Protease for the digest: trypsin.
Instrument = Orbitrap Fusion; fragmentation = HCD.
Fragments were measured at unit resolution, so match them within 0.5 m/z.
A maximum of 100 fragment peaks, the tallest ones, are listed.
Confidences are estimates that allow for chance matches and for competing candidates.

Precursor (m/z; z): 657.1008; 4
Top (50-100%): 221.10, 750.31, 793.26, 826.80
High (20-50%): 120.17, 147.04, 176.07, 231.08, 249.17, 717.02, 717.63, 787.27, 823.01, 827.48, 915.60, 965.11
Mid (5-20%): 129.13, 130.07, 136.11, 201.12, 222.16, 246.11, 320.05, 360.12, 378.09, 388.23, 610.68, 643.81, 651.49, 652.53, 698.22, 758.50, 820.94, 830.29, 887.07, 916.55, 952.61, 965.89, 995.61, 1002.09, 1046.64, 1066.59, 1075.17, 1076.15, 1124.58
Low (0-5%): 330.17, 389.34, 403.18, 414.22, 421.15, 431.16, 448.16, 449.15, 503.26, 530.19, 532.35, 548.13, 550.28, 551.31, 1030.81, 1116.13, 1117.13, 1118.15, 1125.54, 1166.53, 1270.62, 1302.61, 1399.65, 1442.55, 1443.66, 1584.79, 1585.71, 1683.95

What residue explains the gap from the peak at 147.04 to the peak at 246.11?
The step is 99.07; valine (V) has residue mass 99.07 and matches it.

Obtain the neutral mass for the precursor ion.
That works out to 2624.374 Da: (m/z − 1.00728) × 4.

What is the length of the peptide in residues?
Residues: 24.

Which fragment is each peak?
immonium F = 120.17, y1-H2O = 129.13, immonium Y = 136.11, y1 = 147.04, a2 = 221.10, b2-H2O = 231.08, y2 = 246.11, b2 = 249.17, b3-H2O = 360.12, b3 = 378.09, y4 = 388.23, y4 isotope = 389.34, a4 = 449.15, y5 = 503.26, y17+++ = 610.68, y18+++ = 643.81, y12++ = 651.49, y19+++ = 698.22, y7 = 717.63, y21+++ = 750.31, y14++ = 758.50, y22-H2O+++ = 787.27, y22+++ = 793.26, y15++ = 823.01, y23+++ = 826.80, y16++ = 887.07, y17++ = 915.60, y18++ = 965.11, y19++ = 1046.64, y20++ = 1075.17, y21++ = 1124.58

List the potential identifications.
1. FTEVGYVGKEVDSIIRDLTDAAVK (very strong)

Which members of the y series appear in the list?
y1, y2, y4, y5, y7, y12, y14, y15, y16, y17, y18, y19, y20, y21, y22 and y23.